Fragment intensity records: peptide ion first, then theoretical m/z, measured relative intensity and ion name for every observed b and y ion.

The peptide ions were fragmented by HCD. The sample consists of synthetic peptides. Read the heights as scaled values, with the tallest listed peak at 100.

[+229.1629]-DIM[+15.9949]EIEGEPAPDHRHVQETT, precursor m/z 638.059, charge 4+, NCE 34
120.066	4	y1
221.113	4	y2
345.197	22	b1
350.156	2	y3
435.725	10	y7++
458.281	63	b2
478.214	3	y4
504.254	7	y8++
561.768	2	y9++
577.283	3	y5
605.317	47	b3
610.294	28	y10++
645.813	5	y11++
694.339	42	y12++
714.342	5	y6
734.359	100	b4
787.371	17	y14++
847.443	9	b5
851.893	14	y15++
870.443	7	y7
908.435	1	y16++
976.486	2	b6
1007.502	17	y8
1033.507	2	b7
1122.529	2	y9
1219.581	14	y10
1290.619	3	y11
1387.671	3	y12

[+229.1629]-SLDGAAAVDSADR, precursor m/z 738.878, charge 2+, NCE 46
175.119	100	y1
290.146	8	y2
317.202	48	b1
361.183	6	y3
430.286	16	b2
448.215	66	y4
545.313	43	b3
563.242	5	y5
602.335	18	b4
662.310	2	y6
673.372	25	b5
733.348	2	y7
744.409	22	b6
804.385	2	y8
815.446	13	b7
875.422	1	y9
932.443	26	y10
1047.470	4	y11

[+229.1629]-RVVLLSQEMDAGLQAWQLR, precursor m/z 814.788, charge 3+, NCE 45
175.119	100	y1
193.639	23	b1++
243.174	11	b2++
288.203	29	y2
292.708	33	b3++
349.250	49	b4++
386.271	40	b1
405.792	37	b5++
416.262	25	y3
449.308	36	b6++
485.340	18	b2
513.337	46	b7++
577.858	49	b8++
584.408	38	b3
602.341	36	y4
643.379	6	b9++
673.378	48	y5
697.492	58	b4
700.892	57	b10++
736.411	4	b11++
764.921	11	b12++
801.437	38	y6
810.576	28	b5
897.608	29	b6
914.521	8	y7
971.542	38	y8
1025.667	14	b7
1042.579	48	y9
1154.709	14	b8
1157.606	22	y10
1288.647	11	y11
1400.777	8	b10
1417.689	3	y12

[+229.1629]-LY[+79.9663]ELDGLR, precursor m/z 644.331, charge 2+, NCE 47
175.119	71	y1
288.203	5	y2
343.254	24	b1
345.224	100	y3
460.251	6	y4
573.336	7	y5
586.284	17	b2
702.378	2	y6
715.327	23	b3
828.411	4	b4
943.438	10	b5
945.408	1	y7
1000.459	6	b6
1113.543	1	b7

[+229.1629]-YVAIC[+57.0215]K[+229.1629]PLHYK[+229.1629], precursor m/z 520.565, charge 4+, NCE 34
338.703	36	y3++
376.276	40	y1
393.234	8	b1
395.245	2	y4++
443.771	11	y5++
492.302	14	b2
506.307	3	y8+++
514.307	14	b9+++
529.986	2	y9+++
539.339	85	y2
563.009	2	y10+++
563.339	46	b3
568.662	2	b10+++
597.359	100	b6++
622.400	5	y6++
645.886	5	b7++
676.398	40	y3
702.415	71	y7++
758.957	2	y8++
770.957	6	b9++
789.482	5	y4
794.476	2	y9++
836.454	2	b5
886.535	11	y5

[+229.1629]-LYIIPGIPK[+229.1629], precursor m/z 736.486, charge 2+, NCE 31
343.254	18	b1
370.747	1	y5++
376.276	2	y1
473.328	60	y2
506.318	21	b2
586.413	2	y3
619.402	44	b3
643.434	4	y4
732.486	81	b4
740.487	100	y5
853.571	16	y6
886.560	6	b6
966.655	7	y7
999.644	18	b7
1129.718	9	y8

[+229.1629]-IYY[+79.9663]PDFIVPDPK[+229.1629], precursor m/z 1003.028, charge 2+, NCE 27
343.254	9	b1
376.276	7	y1
473.328	100	y2
506.318	3	b2
685.408	22	y4
749.347	10	b3
784.477	5	y5
961.427	10	b5
1044.629	5	y7
1108.495	2	b6
1221.579	6	b7
1256.709	3	y9
1320.648	19	b8
1532.728	34	b10

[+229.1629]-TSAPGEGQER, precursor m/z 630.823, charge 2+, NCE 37
175.119	80	y1
331.218	33	b1
418.250	32	b2
489.287	61	b3
643.361	32	b5
772.358	100	y7
829.425	36	b7
843.396	35	y8
930.428	71	y9
957.484	28	b8
1086.526	57	b9